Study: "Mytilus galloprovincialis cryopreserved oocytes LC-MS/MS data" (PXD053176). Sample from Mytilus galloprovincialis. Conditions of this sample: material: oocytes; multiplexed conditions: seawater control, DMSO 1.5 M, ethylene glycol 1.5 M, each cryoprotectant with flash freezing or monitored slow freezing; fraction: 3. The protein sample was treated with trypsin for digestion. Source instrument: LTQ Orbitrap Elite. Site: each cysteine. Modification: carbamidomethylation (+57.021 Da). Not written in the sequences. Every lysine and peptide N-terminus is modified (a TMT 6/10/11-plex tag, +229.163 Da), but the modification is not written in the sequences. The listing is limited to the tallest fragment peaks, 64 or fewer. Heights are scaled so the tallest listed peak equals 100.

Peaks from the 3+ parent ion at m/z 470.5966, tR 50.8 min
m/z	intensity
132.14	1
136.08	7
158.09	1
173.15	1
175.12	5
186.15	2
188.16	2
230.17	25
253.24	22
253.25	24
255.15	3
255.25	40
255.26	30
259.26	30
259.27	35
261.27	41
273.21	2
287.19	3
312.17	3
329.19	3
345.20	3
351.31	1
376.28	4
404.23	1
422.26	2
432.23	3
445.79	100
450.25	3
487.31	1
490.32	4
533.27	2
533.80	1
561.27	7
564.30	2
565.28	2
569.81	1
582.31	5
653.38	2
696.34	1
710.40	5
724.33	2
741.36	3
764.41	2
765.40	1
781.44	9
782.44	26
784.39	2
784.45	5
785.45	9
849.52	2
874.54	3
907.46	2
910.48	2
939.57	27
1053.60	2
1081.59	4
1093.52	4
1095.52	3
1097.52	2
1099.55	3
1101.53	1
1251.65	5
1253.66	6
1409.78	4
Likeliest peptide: DSEYKGPR (0.90)
Modifications: only the fixed ones; Calculated mass: 1408.7716 Da; Error: -2.6 ppm; Explained intensity: 14%; Observed mass: 1408.768 Da; Order not shown by the fragments: none
Explained peaks:
132.14	1	?
136.08	7	imm(Y)
158.09	1	y1-NH3
173.15	1	?
175.12	5	y1
186.15	2	?
188.16	2	?
230.17	25	tag ion
253.24	22	?
253.25	24	?
255.15	3	y2-NH3
255.25	40	?
255.26	30	?
259.26	30	?
259.27	35	?
261.27	41	?
273.21	2	?
287.19	3	?
312.17	3	y3-NH3
329.19	3	y3
345.20	3	b1
351.31	1	?
376.28	4	?
404.23	1	a2
422.26	2	?
432.23	3	b2
445.79	100	?
450.25	3	?
487.31	1	?
490.32	4	?
533.27	2	?
533.80	1	?
561.27	7	b3
564.30	2	?
565.28	2	?
569.81	1	b6++
582.31	5	?
653.38	2	?
696.34	1	a4
710.40	5	?
724.33	2	b4
741.36	3	?
764.41	2	?
765.40	1	?
781.44	9	?
782.44	26	?
784.39	2	?
784.45	5	?
785.45	9	?
849.52	2	y5
874.54	3	?
907.46	2	?
910.48	2	?
939.57	27	?
1053.60	2	a5
1081.59	4	b5
1093.52	4	?
1095.52	3	?
1097.52	2	?
1099.55	3	?
1101.53	1	?
1251.65	5	?
1253.66	6	?
1409.78	4	precursor